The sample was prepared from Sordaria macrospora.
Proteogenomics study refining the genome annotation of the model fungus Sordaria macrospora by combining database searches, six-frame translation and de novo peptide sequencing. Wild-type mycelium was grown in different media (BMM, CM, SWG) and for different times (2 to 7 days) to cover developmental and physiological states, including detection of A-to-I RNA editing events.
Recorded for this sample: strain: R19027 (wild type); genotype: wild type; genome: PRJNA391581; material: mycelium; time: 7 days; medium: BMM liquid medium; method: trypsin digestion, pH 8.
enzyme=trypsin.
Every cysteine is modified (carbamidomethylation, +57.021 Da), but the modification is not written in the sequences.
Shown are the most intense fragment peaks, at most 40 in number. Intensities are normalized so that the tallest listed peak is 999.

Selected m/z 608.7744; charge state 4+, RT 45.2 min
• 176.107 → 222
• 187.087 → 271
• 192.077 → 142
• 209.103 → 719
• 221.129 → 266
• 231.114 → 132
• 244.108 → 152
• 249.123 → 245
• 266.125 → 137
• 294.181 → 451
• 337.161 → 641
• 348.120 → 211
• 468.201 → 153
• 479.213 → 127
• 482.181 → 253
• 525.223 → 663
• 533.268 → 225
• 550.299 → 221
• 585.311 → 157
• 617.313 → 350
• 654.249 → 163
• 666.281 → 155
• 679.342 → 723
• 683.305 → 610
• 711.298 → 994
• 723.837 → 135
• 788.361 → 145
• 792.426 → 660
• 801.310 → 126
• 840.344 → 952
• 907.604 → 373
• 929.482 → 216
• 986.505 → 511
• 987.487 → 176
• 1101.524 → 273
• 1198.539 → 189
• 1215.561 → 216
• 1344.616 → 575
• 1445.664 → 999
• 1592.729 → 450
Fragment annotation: 1445.664 [y12], 711.298 [b6], 840.344 [b7], 679.342 [y5], 209.103 [b2], 525.223 [b5], 792.426 [y6], 337.161 [b3], 683.305 [a6], 1344.616 [y11], 986.505 [y8], 294.181 [y2], 1592.729 [y13], 1101.524 [y9], 221.129 [internal-FT-CO], 249.123 [internal-FT], 533.268 [y4-NH3], 550.299 [y4], 929.482 [y7], 1198.539 [y10-NH3], 666.281 [b11 2+], 468.201 [b4], 244.108 [internal-GW], 788.361 [y13-NH3 2+], 266.125 [internal-HQ], 231.114 [internal-FT-H2O]
Call: AHQMGWEFTENDGHIEQQFK, probability 99%
Elemental formula: C107H150N30O34S | Matched intensity: 80% | Cleavages seen: 15 of 19 | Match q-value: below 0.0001 | Protein: Aminopeptidase (SMACR_00380, A0A8S8ZP02) | Location: 742-761 | Species: Sordaria macrospora